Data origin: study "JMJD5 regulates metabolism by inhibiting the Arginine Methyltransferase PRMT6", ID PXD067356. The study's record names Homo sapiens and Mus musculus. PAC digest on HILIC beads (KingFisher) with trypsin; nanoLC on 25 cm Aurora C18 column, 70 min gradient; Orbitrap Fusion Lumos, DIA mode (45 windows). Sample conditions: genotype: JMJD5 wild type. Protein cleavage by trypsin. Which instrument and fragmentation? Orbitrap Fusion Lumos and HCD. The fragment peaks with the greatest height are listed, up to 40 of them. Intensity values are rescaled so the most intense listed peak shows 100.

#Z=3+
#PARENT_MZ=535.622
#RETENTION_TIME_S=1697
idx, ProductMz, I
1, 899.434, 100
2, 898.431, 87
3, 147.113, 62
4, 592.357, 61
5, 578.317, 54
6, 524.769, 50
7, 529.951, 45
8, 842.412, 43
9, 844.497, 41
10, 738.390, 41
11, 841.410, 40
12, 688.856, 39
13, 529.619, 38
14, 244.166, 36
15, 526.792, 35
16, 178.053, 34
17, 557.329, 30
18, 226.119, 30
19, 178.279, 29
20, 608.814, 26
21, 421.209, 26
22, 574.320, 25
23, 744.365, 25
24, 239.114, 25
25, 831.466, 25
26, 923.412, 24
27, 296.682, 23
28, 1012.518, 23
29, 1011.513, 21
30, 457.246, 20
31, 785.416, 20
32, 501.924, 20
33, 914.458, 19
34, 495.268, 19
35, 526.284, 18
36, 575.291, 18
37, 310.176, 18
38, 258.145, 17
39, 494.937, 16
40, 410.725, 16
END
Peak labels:
147.113,y1
258.145,y2-H2O
410.725,b7^2
524.769,b9^2
529.619,prec-H2O^3
529.951,prec-NH3^3
557.329,y5
578.317,b5
608.814,b11^2
785.416,y7
914.458,y8
Call: [+43.0058]-AIRGHLENNPALEK
Reliability: long shot, 30%
Runners-up: anything else (likely, 70%)